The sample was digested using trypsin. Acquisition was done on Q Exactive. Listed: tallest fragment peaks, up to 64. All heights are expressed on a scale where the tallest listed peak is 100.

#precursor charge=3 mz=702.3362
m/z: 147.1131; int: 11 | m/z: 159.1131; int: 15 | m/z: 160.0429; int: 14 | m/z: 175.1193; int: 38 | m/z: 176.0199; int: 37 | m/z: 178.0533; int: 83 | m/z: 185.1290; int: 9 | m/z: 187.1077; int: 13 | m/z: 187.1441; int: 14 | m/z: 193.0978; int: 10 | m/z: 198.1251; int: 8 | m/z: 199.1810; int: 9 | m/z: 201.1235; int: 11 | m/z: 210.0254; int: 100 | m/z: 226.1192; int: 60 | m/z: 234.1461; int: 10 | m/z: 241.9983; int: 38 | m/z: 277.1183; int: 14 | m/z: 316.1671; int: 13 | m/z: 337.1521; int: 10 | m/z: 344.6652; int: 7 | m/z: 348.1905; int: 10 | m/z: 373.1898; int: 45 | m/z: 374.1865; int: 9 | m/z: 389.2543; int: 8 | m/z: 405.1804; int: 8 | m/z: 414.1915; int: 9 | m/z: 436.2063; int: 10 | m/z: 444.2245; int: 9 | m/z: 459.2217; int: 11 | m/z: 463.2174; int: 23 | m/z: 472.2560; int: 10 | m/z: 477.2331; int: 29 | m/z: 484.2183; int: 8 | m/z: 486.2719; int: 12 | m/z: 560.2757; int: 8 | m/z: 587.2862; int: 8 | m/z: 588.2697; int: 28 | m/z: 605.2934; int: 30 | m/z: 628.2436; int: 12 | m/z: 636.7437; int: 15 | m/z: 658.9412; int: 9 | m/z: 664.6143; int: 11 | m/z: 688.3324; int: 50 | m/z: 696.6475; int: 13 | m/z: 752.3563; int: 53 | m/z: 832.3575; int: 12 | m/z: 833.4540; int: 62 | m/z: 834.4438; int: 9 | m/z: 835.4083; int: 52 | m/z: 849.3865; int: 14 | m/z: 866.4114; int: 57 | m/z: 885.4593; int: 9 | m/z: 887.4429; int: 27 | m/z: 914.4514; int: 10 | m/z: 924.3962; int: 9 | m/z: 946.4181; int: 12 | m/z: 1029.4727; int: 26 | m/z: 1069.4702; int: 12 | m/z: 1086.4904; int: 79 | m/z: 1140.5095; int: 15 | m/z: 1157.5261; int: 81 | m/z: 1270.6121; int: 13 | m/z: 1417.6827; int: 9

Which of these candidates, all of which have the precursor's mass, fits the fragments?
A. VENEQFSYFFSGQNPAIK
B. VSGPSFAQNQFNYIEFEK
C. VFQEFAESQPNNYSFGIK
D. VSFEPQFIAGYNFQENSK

It is D, VSFEPQFIAGYNFQENSK. b and y ions matched: 1 for A, 2 for B, 2 for C and 17 for D.

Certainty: 99%
Peaks accounted for: y1 147.11, a2 159.11, internal IA 185.13, b2 187.11, internal PQ-CO 198.13, internal PQ 226.12, y2 234.15, internal FE 277.12, b3-H2O 316.17, y3 348.19, internal PQF 373.19, internal FQE 405.18, y4-H2O 459.22, b4 463.22, y4 477.23, internal PQFI 486.27, b5 560.28, y5-H2O 587.29, y5-NH3 588.27, y5 605.29, b6 688.33, y6 752.36, b7 835.41, y7-NH3 849.39, y7 866.41, y8 1029.47, y9-NH3 1069.47, y9 1086.49, y10-NH3 1140.51, y10 1157.53, y11 1270.61, y12 1417.68